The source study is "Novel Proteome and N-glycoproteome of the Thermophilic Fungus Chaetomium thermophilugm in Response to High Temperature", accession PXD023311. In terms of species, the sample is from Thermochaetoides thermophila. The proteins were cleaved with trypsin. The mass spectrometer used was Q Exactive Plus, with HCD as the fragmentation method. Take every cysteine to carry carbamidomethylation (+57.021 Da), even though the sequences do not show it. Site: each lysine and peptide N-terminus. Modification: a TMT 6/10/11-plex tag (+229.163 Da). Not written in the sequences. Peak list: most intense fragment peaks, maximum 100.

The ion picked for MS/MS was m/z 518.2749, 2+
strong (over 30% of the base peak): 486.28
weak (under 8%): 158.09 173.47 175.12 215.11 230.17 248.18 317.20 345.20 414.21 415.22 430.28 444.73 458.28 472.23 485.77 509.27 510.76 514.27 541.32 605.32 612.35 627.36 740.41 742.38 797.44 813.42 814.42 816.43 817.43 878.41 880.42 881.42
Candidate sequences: {"DIM(+15.99)AQGR": "good"}
Chemical formula: C39[13C]4H75N12[15N]O14S; Mass error: -2.8 ppm; Bond coverage: 4 of 6; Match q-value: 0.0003; Taxon: Chaetomium thermophilum; Measured neutral mass: 1034.535 Da
Annotated peaks:
  158.09 y1-NH3
  175.12 y1
  215.11 y2-NH3
  230.17 intact tag
  317.20 a1
  345.20 b1
  414.21 y4-NH3
  430.28 a2
  458.28 b2
  486.28 parent-CH4SO++
  509.27 parent-H2O++
  514.27 y5-CH4SO
  541.32 b3-CH4SO
  605.32 b3
  612.35 b4-CH4SO
  627.36 y6-CH4SO
  740.41 b5-CH4SO
  797.44 b6-CH4SO